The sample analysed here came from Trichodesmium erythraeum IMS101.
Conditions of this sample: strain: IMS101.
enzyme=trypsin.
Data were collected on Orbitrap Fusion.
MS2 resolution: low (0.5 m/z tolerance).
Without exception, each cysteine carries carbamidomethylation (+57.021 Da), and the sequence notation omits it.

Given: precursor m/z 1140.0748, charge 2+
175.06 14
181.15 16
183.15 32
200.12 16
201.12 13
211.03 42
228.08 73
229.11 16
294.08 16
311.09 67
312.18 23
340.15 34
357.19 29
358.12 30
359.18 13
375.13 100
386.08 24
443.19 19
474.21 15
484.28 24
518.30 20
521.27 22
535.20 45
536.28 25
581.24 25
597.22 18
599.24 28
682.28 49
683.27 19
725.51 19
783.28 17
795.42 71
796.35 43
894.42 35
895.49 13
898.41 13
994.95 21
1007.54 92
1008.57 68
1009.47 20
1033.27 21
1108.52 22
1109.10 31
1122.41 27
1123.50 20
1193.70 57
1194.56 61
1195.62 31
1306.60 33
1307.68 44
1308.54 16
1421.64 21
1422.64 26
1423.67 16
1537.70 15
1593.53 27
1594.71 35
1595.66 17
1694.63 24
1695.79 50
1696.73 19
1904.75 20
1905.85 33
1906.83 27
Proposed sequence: NLM[Oxidation]PLTGDDIADLVLFCVTR
Estimated probability: 99%
Next best: none
PTMs: oxidation on M3 | Elemental formula: C99H163N25O32S2 | Monoisotopic mass: 2278.1337 Da | Intensity explained: 47% | Backbone bonds with an ion: 11 of 19 | From protein: Short-chain dehydrogenase/reductase SDR (Tery_0205, Q119Y0) | Residues: 212-231 | Taxon: Trichodesmium erythraeum | Stretches of unproven order: N1-L2, M3-D8, C17-T19
Peak annotations: 175.06: y1, 200.12: a2, 211.03: b2-NH3, 228.08: b2, 357.19: y3-H2O or b3-H2O, 358.12: b3-NH3 or y3-NH3, 375.13: b3 or y3, 535.20: y4, 597.22: y10^2, 682.28: y5, 683.27: y5+i, 795.42: y6, 796.35: y6+i, 894.42: y7, 895.49: y7+i, 1007.54: y8, 1008.57: y8+i, 1122.41: y9, 1123.50: y9+i, 1193.70: y10, 1306.60: y11, 1421.64: y12, 1904.75: b17 or y17